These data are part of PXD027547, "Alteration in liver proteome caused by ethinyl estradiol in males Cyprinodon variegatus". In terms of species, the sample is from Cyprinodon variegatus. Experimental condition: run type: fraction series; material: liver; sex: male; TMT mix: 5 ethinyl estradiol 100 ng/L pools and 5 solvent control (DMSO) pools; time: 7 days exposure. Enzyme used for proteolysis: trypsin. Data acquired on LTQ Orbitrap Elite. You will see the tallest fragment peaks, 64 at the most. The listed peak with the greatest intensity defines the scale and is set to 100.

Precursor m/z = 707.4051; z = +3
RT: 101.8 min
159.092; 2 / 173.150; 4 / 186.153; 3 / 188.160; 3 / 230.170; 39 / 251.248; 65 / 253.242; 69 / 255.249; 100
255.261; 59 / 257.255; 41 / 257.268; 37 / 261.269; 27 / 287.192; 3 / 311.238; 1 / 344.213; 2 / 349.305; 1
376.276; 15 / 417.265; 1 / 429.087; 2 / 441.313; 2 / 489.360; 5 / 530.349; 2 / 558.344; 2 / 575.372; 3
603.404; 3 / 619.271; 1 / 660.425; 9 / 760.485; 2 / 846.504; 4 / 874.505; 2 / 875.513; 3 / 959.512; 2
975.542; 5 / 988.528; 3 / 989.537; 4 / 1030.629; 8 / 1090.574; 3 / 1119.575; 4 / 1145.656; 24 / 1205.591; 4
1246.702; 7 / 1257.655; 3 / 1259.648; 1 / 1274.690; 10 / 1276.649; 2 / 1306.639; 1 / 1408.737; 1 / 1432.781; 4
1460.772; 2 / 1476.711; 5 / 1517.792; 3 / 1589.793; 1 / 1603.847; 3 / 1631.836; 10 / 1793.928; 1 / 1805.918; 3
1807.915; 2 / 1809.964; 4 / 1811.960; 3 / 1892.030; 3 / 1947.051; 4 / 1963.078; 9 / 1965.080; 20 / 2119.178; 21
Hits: {"(+229.16)-GGTLK(+229.16)DDEWGNIK(+229.16)": "near certain"}
Modified residues: a TMT 6/10/11-plex tag on the N-terminus, a TMT 6/10/11-plex tag on K5 and a TMT 6/10/11-plex tag on K13 | Precursor error: +2.5 ppm | Backbone bonds with an ion: 11 of 12 | Measured neutral mass: 2119.193 Da
Ions assigned: 159.092 -> immonium W; 230.170 -> whole tag; 287.192 -> b1; 344.213 -> b2; 376.276 -> y1; 417.265 -> a3; 489.360 -> y2; 530.349 -> a4; 558.344 -> b4; 603.404 -> y3; 660.425 -> y4; 846.504 -> y5; 975.542 -> y6; 1030.629 -> b6; 1090.574 -> y7; 1145.656 -> b7; 1205.591 -> y8; 1246.702 -> a8; 1274.690 -> b8; 1432.781 -> a9; 1460.772 -> b9; 1517.792 -> b10; 1603.847 -> a11; 1631.836 -> b11